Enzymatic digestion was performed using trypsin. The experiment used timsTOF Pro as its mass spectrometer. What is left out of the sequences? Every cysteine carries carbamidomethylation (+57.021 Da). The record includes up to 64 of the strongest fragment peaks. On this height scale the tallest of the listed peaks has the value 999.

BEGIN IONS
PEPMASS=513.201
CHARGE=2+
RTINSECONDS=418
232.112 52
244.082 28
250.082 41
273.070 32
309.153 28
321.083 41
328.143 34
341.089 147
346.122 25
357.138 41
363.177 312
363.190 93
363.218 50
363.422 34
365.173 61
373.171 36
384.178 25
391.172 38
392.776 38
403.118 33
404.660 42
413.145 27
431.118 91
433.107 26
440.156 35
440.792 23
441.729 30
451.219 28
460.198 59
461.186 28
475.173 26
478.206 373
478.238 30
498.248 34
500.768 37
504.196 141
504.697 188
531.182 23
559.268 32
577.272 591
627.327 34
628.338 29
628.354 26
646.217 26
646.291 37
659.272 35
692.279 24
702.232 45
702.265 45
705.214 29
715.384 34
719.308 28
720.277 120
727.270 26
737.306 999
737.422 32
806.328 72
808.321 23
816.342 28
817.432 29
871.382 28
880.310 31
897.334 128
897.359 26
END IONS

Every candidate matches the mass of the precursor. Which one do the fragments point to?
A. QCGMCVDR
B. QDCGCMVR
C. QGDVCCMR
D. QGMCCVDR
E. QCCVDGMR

Option: E; peptide: QCCVDGMR. b and y ions matched: 3 for A, 1 for B, 1 for C, 1 for D and 5 for E.

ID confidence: 0.99
Ion assignments: 363.177 = y3 | 431.118 = b3-H2O | 460.198 = y4-H2O | 461.186 = y4-NH3 | 478.206 = y4 | 504.196 = p-H2O^2+ | 504.697 = p-NH3^2+ | 559.268 = y5-H2O | 577.272 = y5 | 702.232 = b6-H2O | 719.308 = y6-H2O | 720.277 = y6-NH3 | 737.306 = y6 | 880.310 = y7-NH3 | 897.334 = y7